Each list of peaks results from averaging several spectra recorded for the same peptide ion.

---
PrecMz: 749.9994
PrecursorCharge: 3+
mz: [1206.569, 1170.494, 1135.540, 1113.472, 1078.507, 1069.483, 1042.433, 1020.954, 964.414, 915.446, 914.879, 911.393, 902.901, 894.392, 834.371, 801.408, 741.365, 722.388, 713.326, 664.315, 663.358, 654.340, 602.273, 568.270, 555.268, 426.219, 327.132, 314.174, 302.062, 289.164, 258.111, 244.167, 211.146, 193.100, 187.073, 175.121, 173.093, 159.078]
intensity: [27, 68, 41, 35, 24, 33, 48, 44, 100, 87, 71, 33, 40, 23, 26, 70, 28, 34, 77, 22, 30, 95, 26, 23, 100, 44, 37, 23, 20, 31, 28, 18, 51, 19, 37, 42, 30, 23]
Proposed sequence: DAASVHGESGMAGYNFVEHNR
Probability correct: 99%
Chemical formula: C94H138N30O33S
Share of listed intensity explained: 61%
Backbone bonds with an ion: 15 of 20
Identified fragments:
159.08	a2+
175.12	y1+
187.07	b2+
258.11	b3+
289.16	y2+
327.13	b4-H2O+
426.22	y3+
555.27	y4+
568.27	y9++
654.34	y5+
801.41	y6+
834.37	y15++
894.39	y16-NH3++
902.90	y16++
911.39	b10+
915.45	y7+
1042.43	b11+
1078.51	y8+
1113.47	b12+
1135.54	y9+
1170.49	b13+
1206.57	y10+

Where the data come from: The origin of the sample is Escherichia coli. Fragmentation used: HCD.